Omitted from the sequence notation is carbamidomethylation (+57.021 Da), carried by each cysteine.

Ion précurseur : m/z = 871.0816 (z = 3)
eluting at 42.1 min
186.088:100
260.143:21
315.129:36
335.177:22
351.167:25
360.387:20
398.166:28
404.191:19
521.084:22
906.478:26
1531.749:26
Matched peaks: 186.088 = b2 | 260.143 = int MK | 315.129 = b3 | 351.167 = y3 | 398.166 = b4-H2O | 906.478 = y9 | 1531.749 = y15
Ranking:
- NAETYEIMKPEDVGQGATNLVM(ox)GK, low, 60%

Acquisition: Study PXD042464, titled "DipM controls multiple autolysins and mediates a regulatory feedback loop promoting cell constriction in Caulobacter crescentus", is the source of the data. Sample source (organism): Caulobacter vibrioides. Recorded for this sample: strain: NA1000 derivative; material: cells; extract: anti-FLAG co-immunoprecipitation after formaldehyde crosslinking. The protease used was trypsin. Tandem mass spectra were obtained on Q Exactive Plus by means of HCD fragmentation.